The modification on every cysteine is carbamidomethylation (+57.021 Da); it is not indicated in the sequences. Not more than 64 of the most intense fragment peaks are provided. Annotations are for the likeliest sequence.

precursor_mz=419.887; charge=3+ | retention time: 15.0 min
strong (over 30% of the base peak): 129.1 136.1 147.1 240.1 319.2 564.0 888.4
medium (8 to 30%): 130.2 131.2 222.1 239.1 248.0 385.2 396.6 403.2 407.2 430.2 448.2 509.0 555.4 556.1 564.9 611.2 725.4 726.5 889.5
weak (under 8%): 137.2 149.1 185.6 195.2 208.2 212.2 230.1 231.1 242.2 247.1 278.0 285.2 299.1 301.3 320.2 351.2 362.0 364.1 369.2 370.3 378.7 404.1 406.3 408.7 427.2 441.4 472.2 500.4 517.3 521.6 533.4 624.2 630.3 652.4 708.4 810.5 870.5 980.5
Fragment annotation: [(147.1, "y1 +K"), (248.0, "y2 +T"), (319.2, "y3 +A"), (448.2, "y4 +E"), (611.2, "y5 +Y"), (725.4, "y6 +N"), (888.4, "y7 +Y"), (509.0, "y8^2 +K"), (242.2, "b2 +IQ"), (370.3, "b3 +K"), (533.4, "b4 +Y"), (810.5, "b6 +NY"), (556.1, "b9^2 +EAT"), (129.1, "y1-H2O"), (301.3, "y3-H2O"), (430.2, "y4-H2O"), (564.0, "y9-H2O^2"), (630.3, "b5-NH3"), (136.1, "immonium Y"), (726.5, "y6 13C"), (889.5, "y7 13C")]
Top hit: IQKYNYEATK
Est. probability: 0.99
PTMs: none
Monoisotopic mass: 1256.6401 Da
Protein: 5,6,7,8-tetrahydromethanopterin hydro-lyase (Mchl_2169, B7KXE2)
Protein positions: 130-139
Taxon: Methylorubrum extorquens

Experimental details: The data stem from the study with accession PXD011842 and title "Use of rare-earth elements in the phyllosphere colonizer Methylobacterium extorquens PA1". Source species: Methylorubrum extorquens PA1. Sample conditions: strain: PA1; material: bacterial cells; setting: in planta (Arabidopsis thaliana phyllosphere). Proteolysis was carried out with trypsin. Acquisition: HCD on Orbitrap Fusion. Fragment masses are of low resolution, good to about 0.5 m/z.